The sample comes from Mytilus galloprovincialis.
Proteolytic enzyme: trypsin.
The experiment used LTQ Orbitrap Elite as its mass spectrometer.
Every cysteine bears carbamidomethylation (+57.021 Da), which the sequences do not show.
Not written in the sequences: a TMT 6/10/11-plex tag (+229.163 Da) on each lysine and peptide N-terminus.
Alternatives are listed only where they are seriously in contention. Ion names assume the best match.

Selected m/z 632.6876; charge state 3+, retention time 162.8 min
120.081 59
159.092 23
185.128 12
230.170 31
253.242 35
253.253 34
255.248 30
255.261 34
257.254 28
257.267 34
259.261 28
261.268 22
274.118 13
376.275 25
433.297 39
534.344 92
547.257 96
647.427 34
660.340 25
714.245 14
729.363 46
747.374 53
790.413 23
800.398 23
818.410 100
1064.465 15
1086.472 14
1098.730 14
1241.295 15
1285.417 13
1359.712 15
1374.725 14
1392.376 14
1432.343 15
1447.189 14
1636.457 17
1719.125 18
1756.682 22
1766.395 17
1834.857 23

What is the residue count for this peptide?
Length: 14 residues.

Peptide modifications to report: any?
No, nothing to report.

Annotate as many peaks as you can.
818.41 → b6
547.26 → b3
534.34 → y3
120.08 → immonium F
747.37 → b5
729.36 → b5-H2O
433.30 → y2
647.43 → y4
230.17 → whole tag
376.28 → y1
660.34 → b4
790.41 → a6
800.40 → b6-H2O
185.13 → int. AL

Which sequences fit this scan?
SDDISALGNFITGK, 99%

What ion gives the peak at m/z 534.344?
m/z 534.344: y3, the last 3 residues (TGK), charge 1+.

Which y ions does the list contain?
y1, y2, y3 and y4.

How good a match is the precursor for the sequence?
Against the calculated m/z of 632.6875, the error is +0.2 ppm.

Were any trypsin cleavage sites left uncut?
No, none.